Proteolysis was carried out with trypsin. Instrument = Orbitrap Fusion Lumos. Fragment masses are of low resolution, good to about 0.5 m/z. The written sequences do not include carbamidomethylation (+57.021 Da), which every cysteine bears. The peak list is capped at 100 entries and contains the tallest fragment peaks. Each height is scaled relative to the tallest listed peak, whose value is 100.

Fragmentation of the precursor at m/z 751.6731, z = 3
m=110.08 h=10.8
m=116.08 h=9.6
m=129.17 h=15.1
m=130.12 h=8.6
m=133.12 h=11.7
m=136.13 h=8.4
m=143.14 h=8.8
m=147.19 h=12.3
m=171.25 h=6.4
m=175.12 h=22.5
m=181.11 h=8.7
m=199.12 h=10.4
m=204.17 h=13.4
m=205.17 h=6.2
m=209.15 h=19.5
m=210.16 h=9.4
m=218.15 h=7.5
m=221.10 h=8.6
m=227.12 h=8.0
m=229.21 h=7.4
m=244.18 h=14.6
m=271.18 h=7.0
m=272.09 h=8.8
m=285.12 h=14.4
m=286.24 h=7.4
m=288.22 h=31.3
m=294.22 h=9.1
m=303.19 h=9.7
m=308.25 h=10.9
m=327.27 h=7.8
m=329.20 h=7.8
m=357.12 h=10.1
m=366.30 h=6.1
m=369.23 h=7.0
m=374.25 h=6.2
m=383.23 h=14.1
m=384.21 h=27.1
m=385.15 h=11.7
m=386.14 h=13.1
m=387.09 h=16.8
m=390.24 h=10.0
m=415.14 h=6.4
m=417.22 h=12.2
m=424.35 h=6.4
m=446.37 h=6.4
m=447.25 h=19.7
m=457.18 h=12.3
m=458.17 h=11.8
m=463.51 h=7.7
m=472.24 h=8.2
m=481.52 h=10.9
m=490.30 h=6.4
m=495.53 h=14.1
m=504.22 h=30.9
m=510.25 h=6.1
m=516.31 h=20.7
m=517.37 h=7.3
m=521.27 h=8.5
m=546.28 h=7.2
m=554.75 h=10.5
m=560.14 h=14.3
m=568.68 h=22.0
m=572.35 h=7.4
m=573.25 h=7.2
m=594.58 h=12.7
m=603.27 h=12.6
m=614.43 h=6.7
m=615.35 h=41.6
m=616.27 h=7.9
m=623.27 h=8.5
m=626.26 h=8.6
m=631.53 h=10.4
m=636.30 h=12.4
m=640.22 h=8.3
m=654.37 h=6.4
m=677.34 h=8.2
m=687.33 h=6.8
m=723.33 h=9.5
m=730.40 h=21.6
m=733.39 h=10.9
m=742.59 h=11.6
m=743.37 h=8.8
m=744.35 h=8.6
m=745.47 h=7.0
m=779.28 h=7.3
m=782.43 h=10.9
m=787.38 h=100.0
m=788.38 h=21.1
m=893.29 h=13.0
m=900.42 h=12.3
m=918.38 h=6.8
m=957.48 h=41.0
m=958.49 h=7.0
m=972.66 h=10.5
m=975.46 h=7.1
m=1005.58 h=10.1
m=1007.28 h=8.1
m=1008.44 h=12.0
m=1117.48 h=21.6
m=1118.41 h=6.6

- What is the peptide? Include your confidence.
  M(+15.99)HVHDE(+14.02)NNECGIGDVVEIR, very likely

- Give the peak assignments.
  {"y7": 787.38, "y5": 615.35, "y9": 957.48, "y2": 288.22, "b8²⁺": 504.22, "b3": 384.21, "y1": 175.12, "b9²⁺": 568.68, "y6": 730.40, "y10": 1117.48, "y7 iso1": 788.38, "y4": 516.31, "b7²⁺": 447.25, "y3²⁺": 209.15, "b2": 285.12, "b7": 893.29, "b5": 636.30, "y8": 900.42, "y3": 417.22, "y5²⁺": 308.25, "imm(H)": 110.08, "b6²⁺": 390.24, "b2²⁺": 143.14, "b4": 521.27, "b11²⁺": 677.34, "y5 iso1": 616.27, "y4 iso1": 517.37, "b6": 779.28, "y2-NH3": 271.18, "y9 iso1": 958.49}